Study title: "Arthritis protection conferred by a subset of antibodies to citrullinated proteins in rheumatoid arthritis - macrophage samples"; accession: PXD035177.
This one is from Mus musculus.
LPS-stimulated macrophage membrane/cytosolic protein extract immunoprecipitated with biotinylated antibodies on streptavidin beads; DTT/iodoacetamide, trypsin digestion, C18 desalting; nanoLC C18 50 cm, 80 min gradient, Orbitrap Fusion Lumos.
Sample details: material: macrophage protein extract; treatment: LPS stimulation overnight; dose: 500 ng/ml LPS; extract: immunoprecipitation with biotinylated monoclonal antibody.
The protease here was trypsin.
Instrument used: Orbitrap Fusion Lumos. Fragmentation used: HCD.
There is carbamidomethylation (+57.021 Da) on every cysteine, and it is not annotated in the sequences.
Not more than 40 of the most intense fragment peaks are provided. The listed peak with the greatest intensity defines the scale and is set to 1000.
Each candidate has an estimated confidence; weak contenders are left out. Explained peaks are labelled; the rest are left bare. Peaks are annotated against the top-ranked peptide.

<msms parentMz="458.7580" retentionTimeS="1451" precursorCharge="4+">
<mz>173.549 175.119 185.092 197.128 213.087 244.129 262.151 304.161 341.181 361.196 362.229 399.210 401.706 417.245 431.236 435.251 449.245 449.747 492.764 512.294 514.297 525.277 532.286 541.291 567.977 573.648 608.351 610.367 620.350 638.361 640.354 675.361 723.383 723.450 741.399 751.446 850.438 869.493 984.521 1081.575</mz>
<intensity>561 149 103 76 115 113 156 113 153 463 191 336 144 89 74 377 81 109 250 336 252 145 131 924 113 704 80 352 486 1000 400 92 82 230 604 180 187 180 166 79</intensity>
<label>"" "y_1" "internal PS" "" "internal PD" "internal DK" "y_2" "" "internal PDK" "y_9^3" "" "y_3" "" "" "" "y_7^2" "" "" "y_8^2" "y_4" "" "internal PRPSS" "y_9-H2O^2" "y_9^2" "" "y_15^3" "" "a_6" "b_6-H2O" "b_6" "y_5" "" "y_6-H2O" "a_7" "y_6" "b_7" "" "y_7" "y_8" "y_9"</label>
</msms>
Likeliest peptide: LPRPSSLPDKTQLHSR (near certain, 99%)
Molecular formula: C79H134N26O24; Theoretical neutral mass: 1831.0064 Da; Explained intensity: 79%; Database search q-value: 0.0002; Species: Mus musculus; Precursor neutral mass: 1831.003 Da